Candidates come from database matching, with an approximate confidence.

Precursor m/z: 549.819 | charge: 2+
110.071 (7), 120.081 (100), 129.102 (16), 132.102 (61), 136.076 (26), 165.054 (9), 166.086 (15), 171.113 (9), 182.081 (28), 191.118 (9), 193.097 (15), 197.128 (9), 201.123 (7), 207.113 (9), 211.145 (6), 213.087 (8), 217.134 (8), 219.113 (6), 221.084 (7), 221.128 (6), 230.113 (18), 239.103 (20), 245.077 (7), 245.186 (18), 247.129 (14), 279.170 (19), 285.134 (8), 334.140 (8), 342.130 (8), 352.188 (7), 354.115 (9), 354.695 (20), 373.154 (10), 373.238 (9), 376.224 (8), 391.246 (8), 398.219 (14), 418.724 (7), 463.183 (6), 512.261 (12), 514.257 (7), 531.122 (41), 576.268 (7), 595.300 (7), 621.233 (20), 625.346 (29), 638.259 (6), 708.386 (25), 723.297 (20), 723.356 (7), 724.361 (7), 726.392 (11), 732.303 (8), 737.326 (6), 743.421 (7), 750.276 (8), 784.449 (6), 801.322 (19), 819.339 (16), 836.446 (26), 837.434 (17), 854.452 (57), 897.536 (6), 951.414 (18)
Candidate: FHLNLTQIL
Probability correct: 0.99
Calculated mass: 1097.6233 Da
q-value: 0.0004
Organism: Homo sapiens
Interpreted peaks: 132.102 (y1); 245.186 (y2); 285.134 (b2); 398.219 (b3); 512.261 (b4); 625.346 (b5); 726.392 (b6); 854.452 (b7); 708.386 (b6-H2O); 354.695 (b6-H2O^2); 836.446 (b7-H2O); 418.724 (b7-H2O^2); 230.113 (internal-TQ); 110.071 (immonium H); 120.081 (immonium F)

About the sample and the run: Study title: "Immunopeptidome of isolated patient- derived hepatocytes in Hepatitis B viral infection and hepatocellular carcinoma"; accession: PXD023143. Organism of origin: Homo sapiens. The experiment did not involve protease digestion of the sample. Mass spectrometer: Orbitrap Fusion Lumos. Fragmentation method: HCD.